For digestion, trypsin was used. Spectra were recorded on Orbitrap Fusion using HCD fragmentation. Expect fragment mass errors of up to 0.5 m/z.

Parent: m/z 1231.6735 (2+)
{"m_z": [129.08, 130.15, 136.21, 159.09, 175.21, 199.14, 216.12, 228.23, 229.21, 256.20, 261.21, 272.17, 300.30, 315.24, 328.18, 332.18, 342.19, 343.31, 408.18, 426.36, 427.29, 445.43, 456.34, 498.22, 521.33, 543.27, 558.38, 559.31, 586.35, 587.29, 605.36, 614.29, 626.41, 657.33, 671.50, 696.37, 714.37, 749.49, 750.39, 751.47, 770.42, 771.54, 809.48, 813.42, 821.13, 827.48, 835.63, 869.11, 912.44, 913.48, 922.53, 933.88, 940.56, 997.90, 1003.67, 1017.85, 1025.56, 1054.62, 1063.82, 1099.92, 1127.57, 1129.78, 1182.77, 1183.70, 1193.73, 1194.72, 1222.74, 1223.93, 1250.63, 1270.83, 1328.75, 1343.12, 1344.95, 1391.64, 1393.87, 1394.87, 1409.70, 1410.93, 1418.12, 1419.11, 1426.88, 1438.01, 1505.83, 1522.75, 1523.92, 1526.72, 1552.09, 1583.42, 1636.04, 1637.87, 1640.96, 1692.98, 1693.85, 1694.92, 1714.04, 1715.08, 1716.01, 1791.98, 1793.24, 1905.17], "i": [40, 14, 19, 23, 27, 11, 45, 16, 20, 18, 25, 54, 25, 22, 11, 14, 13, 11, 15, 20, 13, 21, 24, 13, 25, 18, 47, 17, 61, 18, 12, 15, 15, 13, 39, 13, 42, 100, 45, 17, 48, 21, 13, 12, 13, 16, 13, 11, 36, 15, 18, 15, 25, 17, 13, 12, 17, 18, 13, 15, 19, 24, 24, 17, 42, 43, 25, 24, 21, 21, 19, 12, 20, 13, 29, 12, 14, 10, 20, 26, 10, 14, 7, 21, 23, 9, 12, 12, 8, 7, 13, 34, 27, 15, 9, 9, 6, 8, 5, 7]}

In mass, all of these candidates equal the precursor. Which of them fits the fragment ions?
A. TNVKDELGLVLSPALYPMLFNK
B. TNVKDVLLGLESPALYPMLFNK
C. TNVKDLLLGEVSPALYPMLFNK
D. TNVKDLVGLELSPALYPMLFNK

Candidate D. Ion types: b and y; matched: 15 for A, 20 for B, 16 for C and 23 for D.

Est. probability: 99%
Marked peaks:
129.08,y1-H2O+
136.21,immonium Y
199.14,b2-NH3+
216.12,b2+
261.21,y2+
315.24,b3+
408.18,y3+
426.36,b4-NH3+
521.33,y4+
558.38,b5+
559.31,b5+ isotope
671.50,b6+
749.49,y6+
750.39,y6+ isotope
770.42,b7+
771.54,b7+ isotope
809.48,b8-H2O+
827.48,b8+
912.44,y7+
913.48,y7+ isotope
922.53,b9-H2O+
940.56,b9+
1025.56,y8+
1182.77,b11+
1183.70,b11+ isotope
1193.73,y10+
1222.74,precursor-H2O++
1393.87,y12+
1394.87,y12+ isotope
1505.83,y13-NH3+
1522.75,y13+
1523.92,y13+ isotope
1636.04,y14+
1692.98,y15+
1693.85,y15+ isotope
1714.04,b16+
1715.08,b16+ isotope
1791.98,y16+
1793.24,b17-H2O+
1905.17,y17+